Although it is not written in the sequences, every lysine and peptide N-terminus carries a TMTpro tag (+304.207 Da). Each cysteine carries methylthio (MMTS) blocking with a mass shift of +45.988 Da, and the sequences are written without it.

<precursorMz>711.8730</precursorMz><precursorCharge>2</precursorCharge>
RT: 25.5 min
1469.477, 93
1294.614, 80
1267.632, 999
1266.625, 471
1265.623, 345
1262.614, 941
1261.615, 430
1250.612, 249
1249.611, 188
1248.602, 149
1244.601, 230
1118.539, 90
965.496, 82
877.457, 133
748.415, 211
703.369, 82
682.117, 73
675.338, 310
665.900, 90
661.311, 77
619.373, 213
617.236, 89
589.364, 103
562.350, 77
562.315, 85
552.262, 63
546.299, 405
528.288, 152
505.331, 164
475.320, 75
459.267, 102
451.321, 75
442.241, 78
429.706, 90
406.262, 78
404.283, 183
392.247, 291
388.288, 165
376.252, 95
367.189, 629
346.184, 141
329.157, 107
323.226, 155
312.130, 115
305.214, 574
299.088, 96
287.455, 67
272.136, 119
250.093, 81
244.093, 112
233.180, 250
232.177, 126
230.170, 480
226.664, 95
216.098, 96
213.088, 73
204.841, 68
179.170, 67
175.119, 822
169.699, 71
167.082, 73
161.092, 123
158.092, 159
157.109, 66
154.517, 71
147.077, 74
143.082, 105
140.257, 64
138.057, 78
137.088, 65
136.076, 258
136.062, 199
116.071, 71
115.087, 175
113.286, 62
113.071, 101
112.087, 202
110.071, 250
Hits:
1) SLNEESLGNR (prob. 0.99)
Mods: only the fixed ones
Formula: C52[13C]7H100N16[15N]2O22
Calculated monoisotopic mass: 1421.7435 Da
Mass error: -8.5 ppm
Share of listed intensity explained: 30%
Backbone bonds with an ion: 8 of 9
Protein: Eukaryotic translation initiation factor 4B (EIF4B, P23588)
Position in protein: 155-164
Precursor neutral mass: 1421.731 Da
Cleavage: one end was not made by the enzyme
Peak assignments: 175.119 y1; 305.214 tag ion; 546.299 y5; 675.338 y6; 392.247 b1; 619.373 b3; 748.415 b4; 112.087 immonium R-NH3; 505.331 b2; 158.092 y1-NH3; 528.288 y5-H2O; 346.184 y3; 877.457 b5; 272.136 y2-NH3; 329.157 y3-NH3; 459.267 y4; 703.369 prec-NH3^2; 442.241 y4-NH3; 157.109 y1-H2O

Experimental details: Taxon: Homo sapiens. Sample conditions: strain: LNCaP; material: nuclear lysate. The peptides result from digestion with trypsin. Spectra were recorded on Orbitrap Exploris 480 using HCD fragmentation.